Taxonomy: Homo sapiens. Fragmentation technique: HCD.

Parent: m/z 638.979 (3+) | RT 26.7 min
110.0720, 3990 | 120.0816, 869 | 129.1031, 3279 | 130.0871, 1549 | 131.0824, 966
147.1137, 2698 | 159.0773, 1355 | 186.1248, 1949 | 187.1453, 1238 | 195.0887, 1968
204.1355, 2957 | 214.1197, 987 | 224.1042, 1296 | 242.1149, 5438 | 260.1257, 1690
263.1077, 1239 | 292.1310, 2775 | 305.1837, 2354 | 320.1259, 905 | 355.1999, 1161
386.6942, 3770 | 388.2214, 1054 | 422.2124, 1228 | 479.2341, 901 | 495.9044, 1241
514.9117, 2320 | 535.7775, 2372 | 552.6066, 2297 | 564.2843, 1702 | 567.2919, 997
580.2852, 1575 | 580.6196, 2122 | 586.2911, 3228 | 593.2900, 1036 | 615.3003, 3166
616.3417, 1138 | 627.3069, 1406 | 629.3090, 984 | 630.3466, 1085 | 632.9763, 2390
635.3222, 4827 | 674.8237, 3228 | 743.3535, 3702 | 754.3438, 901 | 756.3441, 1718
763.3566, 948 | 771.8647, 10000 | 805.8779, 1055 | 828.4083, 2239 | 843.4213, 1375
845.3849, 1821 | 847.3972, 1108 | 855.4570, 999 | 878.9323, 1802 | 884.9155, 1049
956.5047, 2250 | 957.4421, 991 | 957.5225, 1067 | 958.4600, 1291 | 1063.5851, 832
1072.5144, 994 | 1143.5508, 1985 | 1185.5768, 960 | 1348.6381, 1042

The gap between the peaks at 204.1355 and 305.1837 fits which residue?
The step is 101.0482; threonine (T) has residue mass 101.0477 and matches it.

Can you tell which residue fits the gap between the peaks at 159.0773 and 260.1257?
Here the gap is 101.0484, a match for threonine (T) with its residue mass of 101.0477.

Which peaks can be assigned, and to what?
{"y1 +K": 147.1137, "y2 +G": 204.1355, "y3 +T": 305.1837, "y5 +C(cam)V": 564.2843, "y6 +A": 635.3222, "y7++ +H": 386.6942, "y8 +A": 843.4213, "y8++": 422.2124, "y9++ +N": 479.2341, "y10++ +I": 535.7775, "y11 +D": 1185.5768, "y11++": 593.2900, "y12 +Y": 1348.6381, "y12++": 674.8237, "y13++ +H": 743.3535, "y14++ +G": 771.8647, "y15++ +I": 828.4083, "y15+++": 552.6066, "y16++ +T": 878.9323, "y16+++": 586.2911, "y17+++ +S": 615.3003, "b2 +AS": 159.0773, "b3 +T": 260.1257, "b6 +IGH": 567.2919, "b8 +YD": 845.3849, "b9 +I": 958.4600, "b10 +N": 1072.5144, "b11 +A": 1143.5508, "b14++ +HAC(cam)": 756.3441, "b15++ +V": 805.8779, "b17++ +TG": 884.9155, "y1-H2O": 129.1031, "y1-NH3": 130.0871, "y2-H2O": 186.1248, "y14-NH3++": 763.3566, "b3-H2O": 242.1149, "b4-H2O": 355.1999, "b16-H2O++": 847.3972, "a2": 131.0824, "prec-H2O+++": 632.9763, "GH internal": 195.0887, "imm(H)": 110.0720}

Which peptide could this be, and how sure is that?
1) ASTIGHYDINAHAC(cam)VTGK (confidence 99%)